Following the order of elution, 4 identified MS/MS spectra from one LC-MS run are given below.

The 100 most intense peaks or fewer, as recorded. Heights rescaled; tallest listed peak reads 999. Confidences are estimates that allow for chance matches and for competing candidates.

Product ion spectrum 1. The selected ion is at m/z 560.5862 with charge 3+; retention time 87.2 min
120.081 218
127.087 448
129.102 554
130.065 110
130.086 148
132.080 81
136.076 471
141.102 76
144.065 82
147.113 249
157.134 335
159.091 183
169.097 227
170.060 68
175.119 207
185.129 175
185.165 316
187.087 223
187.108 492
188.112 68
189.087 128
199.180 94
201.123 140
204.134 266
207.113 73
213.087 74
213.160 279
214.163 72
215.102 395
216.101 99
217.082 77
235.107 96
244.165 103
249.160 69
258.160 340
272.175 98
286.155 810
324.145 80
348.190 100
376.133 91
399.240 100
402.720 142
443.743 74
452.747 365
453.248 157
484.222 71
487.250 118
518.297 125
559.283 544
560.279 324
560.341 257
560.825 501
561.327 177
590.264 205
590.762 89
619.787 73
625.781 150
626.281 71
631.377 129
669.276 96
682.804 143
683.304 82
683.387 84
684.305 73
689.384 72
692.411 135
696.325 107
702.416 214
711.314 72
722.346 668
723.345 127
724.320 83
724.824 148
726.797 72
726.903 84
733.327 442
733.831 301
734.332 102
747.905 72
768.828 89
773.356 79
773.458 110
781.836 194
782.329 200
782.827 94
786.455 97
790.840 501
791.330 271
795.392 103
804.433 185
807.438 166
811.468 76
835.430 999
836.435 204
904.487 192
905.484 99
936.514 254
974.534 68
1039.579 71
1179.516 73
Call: VDTNAPDLSLEGPEGK and a calcium ion in place of two protons (+37.947 Da), position not fixed by the fragments
ID confidence: highly likely
Alternatives: n/a
Ions assigned: 129.102 -> y1-H2O; 130.086 -> y1-NH3; 147.113 -> y1; 187.108 -> a2; 188.112 -> a2 isotope; 204.134 -> y2; 215.102 -> b2; 487.250 -> y5; 590.264 -> y11(2+); 590.762 -> y11(2+) isotope; 625.781 -> y12(2+); 626.281 -> y12(2+) isotope; 682.804 -> y13(2+); 683.304 -> y13(2+) isotope; 724.320 -> y14-H2O(2+); 733.327 -> y14(2+); 733.831 -> y14(2+) isotope; 734.332 -> y14(2+) 2nd isotope; 781.836 -> y15-H2O(2+); 790.840 -> y15(2+); 1179.516 -> y11

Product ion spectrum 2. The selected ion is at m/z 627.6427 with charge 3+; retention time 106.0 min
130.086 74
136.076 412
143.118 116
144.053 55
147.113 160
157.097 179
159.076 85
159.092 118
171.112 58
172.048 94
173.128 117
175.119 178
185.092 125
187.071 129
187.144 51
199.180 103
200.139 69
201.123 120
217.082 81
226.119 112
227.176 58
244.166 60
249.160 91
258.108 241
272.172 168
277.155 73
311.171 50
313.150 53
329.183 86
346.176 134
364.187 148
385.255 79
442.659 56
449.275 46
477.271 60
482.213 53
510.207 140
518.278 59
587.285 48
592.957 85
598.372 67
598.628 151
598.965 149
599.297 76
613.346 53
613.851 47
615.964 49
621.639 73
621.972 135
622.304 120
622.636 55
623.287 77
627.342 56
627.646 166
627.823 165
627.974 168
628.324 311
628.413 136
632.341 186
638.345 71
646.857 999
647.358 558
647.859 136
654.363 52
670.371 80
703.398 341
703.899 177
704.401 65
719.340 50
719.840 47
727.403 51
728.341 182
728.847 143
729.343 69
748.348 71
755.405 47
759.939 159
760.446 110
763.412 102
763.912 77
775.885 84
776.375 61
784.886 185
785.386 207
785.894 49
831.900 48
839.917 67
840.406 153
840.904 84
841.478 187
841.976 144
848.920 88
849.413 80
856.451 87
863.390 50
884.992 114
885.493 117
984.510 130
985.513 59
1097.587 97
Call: SPQISMSDIDLNLKGPK plus a calcium ion in place of two protons (+37.947 Da), site not determined
ID confidence: highly likely
Alternatives: n/a
Ions assigned: 130.086 -> y1-NH3; 147.113 -> y1; 157.097 -> a2; 185.092 -> b2; 244.166 -> y2; 313.150 -> b3; 385.255 -> y7(2+); 598.628 -> y16(3+); 598.965 -> y16(3+) isotope; 599.297 -> y16(3+) 2nd isotope; 621.639 -> p-H2O(3+); 621.972 -> p-NH3(3+); 622.304 -> p-NH3(3+) isotope; 622.636 -> p-NH3(3+) 2nd isotope; 719.340 -> y13-H2O(2+); 719.840 -> y13-H2O(2+) isotope; 728.341 -> y13(2+); 728.847 -> y13(2+) isotope; 729.343 -> y13(2+) 2nd isotope; 775.885 -> y14-H2O(2+); 776.375 -> y14-NH3(2+); 784.886 -> y14(2+); 785.386 -> y14(2+) isotope; 785.894 -> y14(2+) 2nd isotope; 839.917 -> y15-H2O(2+); 840.406 -> y15-NH3(2+); 840.904 -> y15-NH3(2+) isotope; 848.920 -> y15(2+)

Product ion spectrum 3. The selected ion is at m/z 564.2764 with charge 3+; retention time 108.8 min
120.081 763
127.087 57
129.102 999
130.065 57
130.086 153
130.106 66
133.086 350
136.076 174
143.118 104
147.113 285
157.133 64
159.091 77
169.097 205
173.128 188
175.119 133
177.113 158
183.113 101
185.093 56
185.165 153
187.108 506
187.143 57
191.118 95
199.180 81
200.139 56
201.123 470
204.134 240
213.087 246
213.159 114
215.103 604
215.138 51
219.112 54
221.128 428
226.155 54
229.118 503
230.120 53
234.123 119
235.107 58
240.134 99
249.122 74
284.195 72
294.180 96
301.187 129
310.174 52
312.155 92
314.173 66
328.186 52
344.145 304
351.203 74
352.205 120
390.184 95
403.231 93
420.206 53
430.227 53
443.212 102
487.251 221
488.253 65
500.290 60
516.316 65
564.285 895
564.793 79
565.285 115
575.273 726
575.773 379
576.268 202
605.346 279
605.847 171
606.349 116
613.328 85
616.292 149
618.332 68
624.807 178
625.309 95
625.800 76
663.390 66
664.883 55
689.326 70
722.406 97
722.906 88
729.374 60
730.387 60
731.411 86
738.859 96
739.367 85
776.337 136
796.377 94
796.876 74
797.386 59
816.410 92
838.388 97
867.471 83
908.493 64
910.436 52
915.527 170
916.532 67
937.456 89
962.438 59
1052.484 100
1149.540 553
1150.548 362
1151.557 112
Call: VDVEVPDVSLEGPEGK with a sodium ion in place of a proton (+21.982 Da); the site is not settled
ID confidence: highly likely
Alternatives: n/a
Ions assigned: 129.102 -> y1-H2O; 130.086 -> y1-NH3; 130.106 -> y1-H2O isotope; 147.113 -> y1; 187.108 -> a2; 204.134 -> y2; 215.103 -> b2; 310.174 -> internal VEV-H2O; 314.173 -> b3; 328.186 -> internal VEV; 344.145 -> internal DVE; 430.227 -> y4; 443.212 -> b4; 487.251 -> y5; 488.253 -> y5 isotope; 575.273 -> y11(2+); 575.773 -> y11(2+) isotope; 616.292 -> y6; 624.807 -> y12(2+); 625.309 -> y12(2+) isotope; 689.326 -> y13(2+); 729.374 -> y7; 738.859 -> y14(2+); 739.367 -> y14(2+) isotope; 776.337 -> b7; 796.377 -> y15(2+); 796.876 -> y15(2+) isotope; 816.410 -> y8; 962.438 -> b9; 1052.484 -> y10; 1149.540 -> y11; 1150.548 -> y11 isotope; 1151.557 -> y11 2nd isotope

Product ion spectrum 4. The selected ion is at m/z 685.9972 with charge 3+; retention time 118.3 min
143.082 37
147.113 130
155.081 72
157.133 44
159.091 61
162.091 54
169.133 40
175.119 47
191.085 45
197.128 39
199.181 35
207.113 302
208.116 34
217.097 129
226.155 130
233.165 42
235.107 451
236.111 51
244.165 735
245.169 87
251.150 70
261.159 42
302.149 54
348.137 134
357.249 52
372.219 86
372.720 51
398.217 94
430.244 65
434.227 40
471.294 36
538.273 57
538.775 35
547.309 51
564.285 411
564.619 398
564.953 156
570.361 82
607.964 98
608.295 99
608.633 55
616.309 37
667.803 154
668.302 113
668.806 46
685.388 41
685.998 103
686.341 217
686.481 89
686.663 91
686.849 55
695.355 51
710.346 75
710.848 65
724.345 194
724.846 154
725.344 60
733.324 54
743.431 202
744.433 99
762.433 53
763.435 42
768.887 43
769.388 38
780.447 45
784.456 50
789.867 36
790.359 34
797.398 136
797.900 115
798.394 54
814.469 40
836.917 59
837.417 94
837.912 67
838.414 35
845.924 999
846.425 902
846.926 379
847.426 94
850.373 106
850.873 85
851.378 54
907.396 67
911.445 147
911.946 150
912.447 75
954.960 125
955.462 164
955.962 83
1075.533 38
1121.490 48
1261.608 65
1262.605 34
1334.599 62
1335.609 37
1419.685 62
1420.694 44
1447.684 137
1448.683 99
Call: FSMPGFKGEGPDVDVNLPK with a sodium ion in place of a proton (+21.982 Da) (unlocalised)
ID confidence: highly likely
Alternatives: n/a
Ions assigned: 147.113 -> y1; 155.081 -> internal PG; 207.113 -> a2; 208.116 -> a2 isotope; 217.097 -> b2-H2O; 226.155 -> y2-H2O; 235.107 -> b2; 236.111 -> b2 isotope; 244.165 -> y2; 245.169 -> y2 isotope; 302.149 -> internal PGF; 348.137 -> b3-H2O; 357.249 -> y3; 430.244 -> internal PGFK; 471.294 -> y4; 538.273 -> y10(2+); 538.775 -> y10(2+) isotope; 564.285 -> y16(3+); 564.619 -> y16(3+) isotope; 564.953 -> y16(3+) 2nd isotope; 570.361 -> y5; 607.964 -> y17(3+); 608.295 -> y17(3+) isotope; 608.633 -> y17(3+) 2nd isotope; 616.309 -> internal PGFKGE; 685.998 -> p(3+); 695.355 -> y13(2+); 768.887 -> y14(2+); 769.388 -> y14(2+) isotope; 797.398 -> y15(2+); 797.900 -> y15(2+) isotope; 836.917 -> y16-H2O(2+); 837.417 -> y16-NH3(2+); 837.912 -> y16-NH3(2+) isotope; 838.414 -> y16-NH3(2+) 2nd isotope; 845.924 -> y16(2+); 846.425 -> y16(2+) isotope; 846.926 -> y16(2+) 2nd isotope; 847.426 -> y16(2+) 3rd isotope; 850.373 -> b16(2+); 850.873 -> b16(2+) isotope; 851.378 -> b16(2+) 2nd isotope; 911.445 -> y17(2+); 911.946 -> y17(2+) isotope; 912.447 -> y17(2+) 2nd isotope; 954.960 -> y18(2+); 955.462 -> y18(2+) isotope; 955.962 -> y18(2+) 2nd isotope; 1075.533 -> y10; 1261.608 -> y12; 1262.605 -> y12 isotope

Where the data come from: The study's record names Homo sapiens and Mus musculus. Peptides were produced with trypsin as the protease. MS used: Q Exactive.